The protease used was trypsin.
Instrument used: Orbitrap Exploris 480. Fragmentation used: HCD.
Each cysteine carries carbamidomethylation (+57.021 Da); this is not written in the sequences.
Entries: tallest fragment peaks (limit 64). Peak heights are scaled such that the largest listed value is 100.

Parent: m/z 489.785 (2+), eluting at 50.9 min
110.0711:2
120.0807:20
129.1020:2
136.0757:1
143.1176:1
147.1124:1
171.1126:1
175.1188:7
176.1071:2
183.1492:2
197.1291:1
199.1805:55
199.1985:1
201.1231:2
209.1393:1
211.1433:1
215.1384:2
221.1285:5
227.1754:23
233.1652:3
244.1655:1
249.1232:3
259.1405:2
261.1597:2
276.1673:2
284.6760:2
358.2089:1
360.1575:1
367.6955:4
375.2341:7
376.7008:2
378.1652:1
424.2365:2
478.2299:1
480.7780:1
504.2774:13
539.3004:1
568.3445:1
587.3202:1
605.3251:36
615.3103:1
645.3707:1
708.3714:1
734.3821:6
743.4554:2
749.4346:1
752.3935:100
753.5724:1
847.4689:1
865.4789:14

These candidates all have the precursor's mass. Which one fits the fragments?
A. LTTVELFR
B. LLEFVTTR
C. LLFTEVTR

Candidate C: LLFTEVTR.

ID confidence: confident, 99%
Fragment ions: 752.3935 -> y6, 199.1805 -> a2, 605.3251 -> y5, 227.1754 -> b2, 120.0807 -> immonium F, 865.4789 -> y7, 504.2774 -> y4, 375.2341 -> y3, 175.1188 -> y1, 734.3821 -> y6-H2O, 221.1285 -> int. FT-CO, 367.6955 -> y6-H2O²⁺, 233.1652 -> int. LF-CO, 249.1232 -> int. FT, 424.2365 -> y7-H2O²⁺, 276.1673 -> y2, 201.1231 -> int. VT, 376.7008 -> y6²⁺, 261.1597 -> int. LF, 259.1405 -> y2-NH3, 587.3202 -> y5-H2O, 378.1652 -> int. FTE, 358.2089 -> y3-NH3, 480.7780 -> p-H2O²⁺, 360.1575 -> int. FTE-H2O, 847.4689 -> y7-H2O